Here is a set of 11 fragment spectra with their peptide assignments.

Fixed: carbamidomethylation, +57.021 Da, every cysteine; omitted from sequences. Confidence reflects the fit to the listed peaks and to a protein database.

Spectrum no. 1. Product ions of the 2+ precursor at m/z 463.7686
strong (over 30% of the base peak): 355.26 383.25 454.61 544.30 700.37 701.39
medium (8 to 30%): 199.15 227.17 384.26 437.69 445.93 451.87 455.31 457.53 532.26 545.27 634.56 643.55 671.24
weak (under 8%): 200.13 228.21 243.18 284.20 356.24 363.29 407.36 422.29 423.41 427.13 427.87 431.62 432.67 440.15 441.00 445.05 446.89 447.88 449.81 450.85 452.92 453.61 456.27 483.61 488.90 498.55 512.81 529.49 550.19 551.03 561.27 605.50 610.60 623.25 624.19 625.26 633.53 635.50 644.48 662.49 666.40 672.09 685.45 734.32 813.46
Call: LLGVPADGGK
Probability correct: 0.99
Precursor neutral mass: 925.523 Da | Order taken from the database: P5-D7, G8-K10
Fragment assignments:
544.30	y6
643.55	y7
700.37	y8
813.46	y9
227.17	b2
284.20	b3
383.25	b4
666.40	b7
243.18	y3-H2O
199.15	a2
355.26	a4
454.61	prec-H2O++
384.26	b4 isotope
545.27	y6 isotope
644.48	y7 isotope
701.39	y8 isotope

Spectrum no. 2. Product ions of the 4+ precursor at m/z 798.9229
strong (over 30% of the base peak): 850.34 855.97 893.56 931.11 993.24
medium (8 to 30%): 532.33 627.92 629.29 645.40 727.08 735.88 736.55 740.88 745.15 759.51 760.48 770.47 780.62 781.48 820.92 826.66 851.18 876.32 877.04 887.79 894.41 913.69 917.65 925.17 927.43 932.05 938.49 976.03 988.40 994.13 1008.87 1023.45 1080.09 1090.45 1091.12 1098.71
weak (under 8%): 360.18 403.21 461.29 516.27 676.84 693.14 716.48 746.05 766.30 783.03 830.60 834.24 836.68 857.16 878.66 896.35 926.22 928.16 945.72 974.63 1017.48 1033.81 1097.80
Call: DTGEILGVHIIGLHAADLIHEASNAIATGQR
Probability correct: 0.99
Precursor neutral mass: 3191.662 Da | Order taken from the database: D1-T2, G3-E4, G7-I11, G12-A15, A16-D17, H20-E21, S23-N24, G29-R31
Fragment assignments:
360.18	y3
461.29	y4
532.33	y5
645.40	y6
716.48	y7
917.65	y9
988.40	y10
627.92	y12++
740.88	y14++
834.24	y16++
1023.45	y20++
893.56	y26+++
931.11	y27+++
993.24	y29+++
403.21	b4
516.27	b5
629.29	b6
913.69	b18++
735.88	b21+++
826.66	b24+++
850.34	b25+++
1017.48	b10-H2O

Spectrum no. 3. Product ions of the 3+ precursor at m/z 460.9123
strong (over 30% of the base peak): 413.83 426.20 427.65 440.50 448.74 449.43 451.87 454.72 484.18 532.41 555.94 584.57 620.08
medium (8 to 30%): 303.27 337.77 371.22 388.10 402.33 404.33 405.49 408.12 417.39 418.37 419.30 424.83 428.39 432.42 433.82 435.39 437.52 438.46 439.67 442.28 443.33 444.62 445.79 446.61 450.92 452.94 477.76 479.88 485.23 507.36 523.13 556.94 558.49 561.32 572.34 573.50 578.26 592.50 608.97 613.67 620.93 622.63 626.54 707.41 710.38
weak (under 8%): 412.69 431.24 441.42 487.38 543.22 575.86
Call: HQAAVAELEEKR
Probability correct: 0.99
Precursor neutral mass: 1379.715 Da | Order taken from the database: K11-R12
Fragment assignments:
303.27	y2
432.42	y3
561.32	y4
487.38	y8++
558.49	y10++
622.63	y11++
408.12	b4
507.36	b5
578.26	b6
707.41	b7
543.22	y4-H2O

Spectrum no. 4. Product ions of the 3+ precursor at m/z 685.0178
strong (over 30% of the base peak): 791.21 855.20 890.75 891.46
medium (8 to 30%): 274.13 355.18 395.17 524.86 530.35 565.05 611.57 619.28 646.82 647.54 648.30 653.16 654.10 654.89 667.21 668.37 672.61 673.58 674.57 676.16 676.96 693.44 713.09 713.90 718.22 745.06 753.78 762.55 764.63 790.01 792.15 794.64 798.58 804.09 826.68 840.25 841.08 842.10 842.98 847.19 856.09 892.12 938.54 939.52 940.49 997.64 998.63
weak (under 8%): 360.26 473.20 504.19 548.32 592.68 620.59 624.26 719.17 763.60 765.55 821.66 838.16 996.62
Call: LCAGAGVPHVVNNAYGVQAR
Probability correct: 0.99
Precursor neutral mass: 2052.032 Da | Order taken from the database: L1-C2, A5-V7, P8-N13, Y15-R20
Fragment assignments:
693.44	y6
764.63	y7
713.09	y13++
826.68	y16++
855.20	y17++
890.75	y18++
274.13	b2
530.35	y5 or b6
762.55	y14++ or b15++
791.21	y15++ or b16++
765.55	y7 isotope

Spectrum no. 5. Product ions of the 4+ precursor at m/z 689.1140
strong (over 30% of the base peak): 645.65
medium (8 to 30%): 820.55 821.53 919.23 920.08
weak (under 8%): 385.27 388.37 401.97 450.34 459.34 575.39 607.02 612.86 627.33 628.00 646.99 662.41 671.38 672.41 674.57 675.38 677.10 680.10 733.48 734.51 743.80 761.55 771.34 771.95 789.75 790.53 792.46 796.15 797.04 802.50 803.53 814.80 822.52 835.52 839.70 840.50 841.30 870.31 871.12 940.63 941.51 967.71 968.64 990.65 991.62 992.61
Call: KVYLASASPPVVYPNVYGVDM(+15.99)PSRK
Probability correct: 0.90
Precursor neutral mass: 2752.427 Da | Order taken from the database: K1-A7, P10-V12, Y13-K25
Fragment assignments:
771.34	y13++
919.23	y16++
967.71	y17++
645.65	y17+++
733.48	b7
820.55	b8
802.50	b8-H2O
734.51	b7 isotope
803.53	b8-H2O isotope
821.53	b8 isotope

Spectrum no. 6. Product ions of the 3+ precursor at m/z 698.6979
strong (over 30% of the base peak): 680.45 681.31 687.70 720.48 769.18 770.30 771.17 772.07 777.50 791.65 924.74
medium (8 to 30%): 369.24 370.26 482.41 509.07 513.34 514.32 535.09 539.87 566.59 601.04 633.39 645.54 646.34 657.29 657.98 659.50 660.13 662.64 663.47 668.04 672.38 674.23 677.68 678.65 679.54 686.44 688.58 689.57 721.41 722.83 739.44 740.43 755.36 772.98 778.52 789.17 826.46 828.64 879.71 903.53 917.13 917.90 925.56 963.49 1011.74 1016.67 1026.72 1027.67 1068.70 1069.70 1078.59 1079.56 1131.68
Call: VFGFKPNLIDWGPNFQSK
Probability correct: 0.90
Precursor neutral mass: 2093.072 Da | Order taken from the database: V1-F2, G3-L8, P13-K18
Fragment assignments:
720.48	y6
777.50	y7
963.49	y8
1078.59	y9
539.87	y9++
924.74	y16++
903.53	b8
1016.67	b9
509.07	b9++
1131.68	b10
566.59	b10++
687.70	b12++
659.50	b11++ or b6-NH3
721.41	y6 isotope
778.52	y7 isotope
1079.56	y9 isotope

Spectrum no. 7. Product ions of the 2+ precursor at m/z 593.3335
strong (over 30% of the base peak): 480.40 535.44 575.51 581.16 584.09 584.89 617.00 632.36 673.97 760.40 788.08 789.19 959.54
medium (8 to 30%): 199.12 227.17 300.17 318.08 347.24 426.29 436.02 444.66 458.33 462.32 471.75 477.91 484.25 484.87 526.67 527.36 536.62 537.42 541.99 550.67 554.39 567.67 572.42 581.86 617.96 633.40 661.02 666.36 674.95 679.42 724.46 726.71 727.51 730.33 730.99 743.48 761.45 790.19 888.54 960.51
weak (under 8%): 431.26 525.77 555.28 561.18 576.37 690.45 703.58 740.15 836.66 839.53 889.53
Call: LLAQQGLDATR
Probability correct: 0.99
Precursor neutral mass: 1184.652 Da | Order taken from the database: A9-R11
Fragment assignments:
347.24	y3
462.32	y4
575.51	y5
632.36	y6
760.40	y7
888.54	y8
959.54	y9
480.40	y9++
227.17	b2
426.29	b4
554.39	b5
724.46	b7
839.53	b8
584.09	prec-H2O++
555.28	b5 isotope
576.37	y5 isotope
633.40	y6 isotope
761.45	y7 isotope
889.53	y8 isotope
960.51	y9 isotope

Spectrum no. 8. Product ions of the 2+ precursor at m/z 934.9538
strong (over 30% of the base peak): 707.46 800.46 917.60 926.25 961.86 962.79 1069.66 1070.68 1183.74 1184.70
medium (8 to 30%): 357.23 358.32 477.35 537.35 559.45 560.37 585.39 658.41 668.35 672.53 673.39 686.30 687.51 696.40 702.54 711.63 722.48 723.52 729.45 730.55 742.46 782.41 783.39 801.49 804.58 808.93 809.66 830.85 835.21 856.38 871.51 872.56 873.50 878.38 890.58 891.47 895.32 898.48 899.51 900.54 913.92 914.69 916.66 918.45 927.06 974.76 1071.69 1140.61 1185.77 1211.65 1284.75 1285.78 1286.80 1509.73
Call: GGFGEHTNPTAAAGAAVAGGR
Probability correct: 0.99
Precursor neutral mass: 1867.893 Da | Order taken from the database: G1-F3, G4-E5, P9-T10, G14-V17, A18-R21
Fragment assignments:
658.41	y8
729.45	y9
800.46	y10
871.51	y11
1069.66	y13
1183.74	y14
1284.75	y15
711.63	y16++
804.58	y18++
585.39	b6
686.30	b7
1140.61	b12
1211.65	b13
1509.73	b17
668.35	b7-H2O
782.41	b8-H2O
783.39	b8-NH3
926.25	prec-H2O++
730.55	y9 isotope
801.49	y10 isotope
872.56	y11 isotope
1070.68	y13 isotope
1184.70	y14 isotope
1285.78	y15 isotope

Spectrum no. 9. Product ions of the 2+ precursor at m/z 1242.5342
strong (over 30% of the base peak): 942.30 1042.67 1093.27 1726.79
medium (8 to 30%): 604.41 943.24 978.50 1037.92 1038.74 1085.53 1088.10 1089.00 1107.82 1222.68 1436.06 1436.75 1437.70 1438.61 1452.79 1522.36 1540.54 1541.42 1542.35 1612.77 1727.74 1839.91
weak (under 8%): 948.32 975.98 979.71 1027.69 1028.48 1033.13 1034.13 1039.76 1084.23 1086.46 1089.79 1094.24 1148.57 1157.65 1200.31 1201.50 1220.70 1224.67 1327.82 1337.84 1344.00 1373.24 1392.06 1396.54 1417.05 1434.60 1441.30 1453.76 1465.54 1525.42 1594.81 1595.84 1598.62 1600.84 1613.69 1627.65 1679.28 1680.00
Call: AVETPFLNCDDDECDVEISGAK
Probability correct: 0.99
Precursor neutral mass: 2483.054 Da | Order taken from the database: A1-V2, P5-F6, C14-V16, E17-K22
Fragment assignments:
604.41	y6
978.50	y9
1107.82	y10
1222.68	y11
1452.79	y13
1612.77	y14
1726.79	y15
1839.91	y16
1042.67	y18++
1093.27	y19++
1157.65	y20++
1594.81	y14-H2O
1453.76	y13 isotope
1595.84	y14-H2O isotope
1613.69	y14 isotope
1727.74	y15 isotope

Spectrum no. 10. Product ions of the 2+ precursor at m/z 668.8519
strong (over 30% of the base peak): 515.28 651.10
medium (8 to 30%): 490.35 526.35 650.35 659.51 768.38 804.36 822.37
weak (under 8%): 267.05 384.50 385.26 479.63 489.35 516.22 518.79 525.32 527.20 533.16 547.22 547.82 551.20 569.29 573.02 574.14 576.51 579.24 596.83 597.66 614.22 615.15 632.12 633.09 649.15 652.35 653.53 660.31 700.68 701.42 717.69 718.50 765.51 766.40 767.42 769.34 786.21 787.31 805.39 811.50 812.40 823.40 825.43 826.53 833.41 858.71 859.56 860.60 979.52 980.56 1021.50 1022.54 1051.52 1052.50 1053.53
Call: GSVGGPGGPGVPGSVR
Probability correct: 0.99
Precursor neutral mass: 1335.689 Da | Order taken from the database: G1-S2, P6-G7, P9-G10, P12-R16
Fragment assignments:
515.28	y5
614.22	y6
768.38	y8
825.43	y9
979.52	y11
490.35	y11++
518.79	y12++
547.22	y13++
596.83	y14++
822.37	b11
551.20	b8-H2O
804.36	b11-H2O
659.51	prec-H2O++
516.22	y5 isotope
769.34	y8 isotope
805.39	b11-H2O isotope
823.40	b11 isotope
826.53	y9 isotope
980.56	y11 isotope

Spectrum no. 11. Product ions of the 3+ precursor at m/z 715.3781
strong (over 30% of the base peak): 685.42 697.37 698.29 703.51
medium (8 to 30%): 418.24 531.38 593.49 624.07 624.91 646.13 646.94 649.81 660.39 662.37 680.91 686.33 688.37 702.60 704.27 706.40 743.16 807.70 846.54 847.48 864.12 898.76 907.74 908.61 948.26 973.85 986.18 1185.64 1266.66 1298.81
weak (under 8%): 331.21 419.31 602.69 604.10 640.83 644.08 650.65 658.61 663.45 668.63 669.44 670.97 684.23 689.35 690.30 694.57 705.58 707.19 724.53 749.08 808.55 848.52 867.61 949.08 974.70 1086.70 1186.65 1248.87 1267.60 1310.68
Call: VVLVDGSDTEAVLWELSVGR
Probability correct: 0.90
Precursor neutral mass: 2143.112 Da | Order taken from the database: L3-V4, D5-A11, V18-R20
Fragment assignments:
331.21	y3
418.24	y4
531.38	y5
660.39	y6
846.54	y7
867.61	y16++
973.85	y18++
1086.70	b11
1185.64	b12
593.49	b12++
1298.81	b13
649.81	b13++
743.16	b14++
807.70	b15++
864.12	b16++
907.74	b17++
640.83	b13-H2O++
898.76	b17-H2O++
948.26	b18-H2O++
419.31	y4 isotope
847.48	y7 isotope
1186.65	b12 isotope

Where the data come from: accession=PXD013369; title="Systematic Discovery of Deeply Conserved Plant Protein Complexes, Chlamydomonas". Sample organism: Chlamydomonas reinhardtii. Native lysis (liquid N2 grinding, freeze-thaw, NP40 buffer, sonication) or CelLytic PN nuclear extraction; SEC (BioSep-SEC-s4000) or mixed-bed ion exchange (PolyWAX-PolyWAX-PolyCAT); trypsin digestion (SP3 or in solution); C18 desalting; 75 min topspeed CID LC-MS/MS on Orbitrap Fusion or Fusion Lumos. enzyme=trypsin. Expect fragment mass errors of up to 0.5 m/z.